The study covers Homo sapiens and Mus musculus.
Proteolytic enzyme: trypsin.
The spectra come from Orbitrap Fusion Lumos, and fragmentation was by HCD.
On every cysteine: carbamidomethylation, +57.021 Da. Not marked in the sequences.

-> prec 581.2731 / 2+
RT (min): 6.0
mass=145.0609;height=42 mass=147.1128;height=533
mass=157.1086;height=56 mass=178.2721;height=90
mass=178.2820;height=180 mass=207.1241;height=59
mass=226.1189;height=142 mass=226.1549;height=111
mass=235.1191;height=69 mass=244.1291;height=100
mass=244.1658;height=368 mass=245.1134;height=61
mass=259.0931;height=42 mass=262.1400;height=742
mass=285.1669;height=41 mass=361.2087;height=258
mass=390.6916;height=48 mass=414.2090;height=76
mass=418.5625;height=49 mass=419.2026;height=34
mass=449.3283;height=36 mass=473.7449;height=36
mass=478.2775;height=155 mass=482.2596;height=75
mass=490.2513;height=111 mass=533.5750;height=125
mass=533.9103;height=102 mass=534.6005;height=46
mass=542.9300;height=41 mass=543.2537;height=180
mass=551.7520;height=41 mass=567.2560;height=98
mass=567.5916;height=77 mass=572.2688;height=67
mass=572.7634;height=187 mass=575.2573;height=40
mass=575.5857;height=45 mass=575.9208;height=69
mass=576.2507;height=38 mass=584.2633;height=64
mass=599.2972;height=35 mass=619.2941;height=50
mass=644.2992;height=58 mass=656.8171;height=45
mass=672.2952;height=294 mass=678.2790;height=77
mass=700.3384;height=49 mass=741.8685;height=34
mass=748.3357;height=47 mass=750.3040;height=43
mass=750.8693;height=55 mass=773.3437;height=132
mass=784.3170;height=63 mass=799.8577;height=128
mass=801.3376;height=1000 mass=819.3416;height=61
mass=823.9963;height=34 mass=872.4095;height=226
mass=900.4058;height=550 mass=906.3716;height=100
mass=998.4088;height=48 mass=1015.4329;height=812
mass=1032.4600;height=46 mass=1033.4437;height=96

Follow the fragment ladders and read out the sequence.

The neutral mass calculated from the precursor m/z 581.2731 and charge 2+ is 1160.532 Da.

y series read C-terminus first; origin at water plus a proton (19.018):
y1 147.1128: +128.0950 = K
y2 262.1400: +115.0272 = D
y3 361.2087: +99.0687 = V
y4 490.2513: +129.0426 = E
y5 619.2941: +129.0428 = E
y6 748.3357: +129.0416 = E
From the final y ion to the full peptide (MH+): 413.20 = an unassigned stretch

Take a proton (1.007) as the start and read the b series from the N-terminus:
b2 285.1669: +284.1596 = a gap that may be Q + R (this step gives no order)
b3 414.2090: +129.0421 = E
b4 543.2537: +129.0447 = E
b5 672.2952: +129.0415 = E
b6 801.3376: +129.0424 = E
b7 900.4058: +99.0682 = V
b8 1015.4329: +115.0271 = D
Going from the last b ion to the whole peptide (MH+ minus water): 128.10 = K

Sequence with mass gaps: (284.1596 Da)EEEEVDK.

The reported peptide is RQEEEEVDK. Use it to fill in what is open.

- RQ: calculated 284.160, observed 284.1596
Peptide mass: 1160.531 Da (calculated).

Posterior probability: 0.99
Fragment annotation: y1 (147.1128) | y2-H2O (244.1291) | y2-NH3 (245.1134) | internal-EE (259.0931) | y2 (262.1400) | b2 (285.1669) | y3 (361.2087) | b3 (414.2090) | y4 (490.2513) | b4 (543.2537) | precursor-H2O++ (572.2688) | precursor-NH3++ (572.7634) | y5 (619.2941) | a5 (644.2992) | b5 (672.2952) | y6 (748.3357) | a6 (773.3437) | b6-NH3 (784.3170) | b6 (801.3376) | a7 (872.4095) | b7 (900.4058) | b8-NH3 (998.4088) | b8 (1015.4329)